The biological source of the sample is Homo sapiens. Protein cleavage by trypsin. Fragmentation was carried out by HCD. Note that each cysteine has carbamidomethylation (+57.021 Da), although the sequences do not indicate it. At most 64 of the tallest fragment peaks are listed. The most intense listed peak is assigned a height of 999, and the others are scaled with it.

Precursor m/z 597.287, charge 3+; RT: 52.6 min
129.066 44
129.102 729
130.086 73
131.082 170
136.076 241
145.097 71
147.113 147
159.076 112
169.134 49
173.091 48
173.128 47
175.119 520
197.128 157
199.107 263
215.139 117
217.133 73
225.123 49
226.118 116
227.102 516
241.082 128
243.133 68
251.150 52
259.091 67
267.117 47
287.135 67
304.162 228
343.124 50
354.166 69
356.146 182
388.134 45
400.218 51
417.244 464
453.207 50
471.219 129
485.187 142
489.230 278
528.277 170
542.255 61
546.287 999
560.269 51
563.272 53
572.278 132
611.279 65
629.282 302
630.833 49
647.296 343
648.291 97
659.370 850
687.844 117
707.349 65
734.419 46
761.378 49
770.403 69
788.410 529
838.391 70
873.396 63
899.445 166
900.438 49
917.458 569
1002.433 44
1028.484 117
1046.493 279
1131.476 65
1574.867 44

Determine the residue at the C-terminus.
The residue is arginine (R).

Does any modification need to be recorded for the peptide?
No, nothing to report.

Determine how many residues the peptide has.
Length: 16 residues.

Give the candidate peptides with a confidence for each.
{"SAKDGTSPEEEIEIER": "99%"}

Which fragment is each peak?
131.082 is a2 | 159.076 is b2 | 175.119 is y1 | 199.107 is int(PE-CO) | 215.139 is int(EI-CO) | 225.123 is int(EI-H2O) | 227.102 is int(PE) | 241.082 is int(EE-H2O) | 243.133 is int(EI) | 259.091 is int(EE) | 287.135 is y2-NH3 | 304.162 is y2 | 356.146 is int(PEE) | 388.134 is int(EEE) | 400.218 is y3-NH3 | 417.244 is y3 | 485.187 is int(PEEE) | 528.277 is y4-H2O | 542.255 is b6-H2O | 546.287 is y4 | 560.269 is b6 | 563.272 is y9-H2O++ | 572.278 is y9++ | 629.282 is b7-H2O | 647.296 is b7 | 659.370 is y5 | 770.403 is y6-H2O | 788.410 is y6 | 873.396 is b9 | 899.445 is y7-H2O | 900.438 is y7-NH3 | 917.458 is y7 | 1002.433 is b10 | 1028.484 is y8-H2O | 1046.493 is y8 | 1131.476 is b11

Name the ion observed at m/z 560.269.
m/z 560.269 corresponds to b6, i.e. the first 6 residues (SAKDGT), charge 1+.

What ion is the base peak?
Peak m/z 546.287 -> y4: the last 4 residues (EIER), charge 1+.

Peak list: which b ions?
b2, b6, b7, b9, b10 and b11.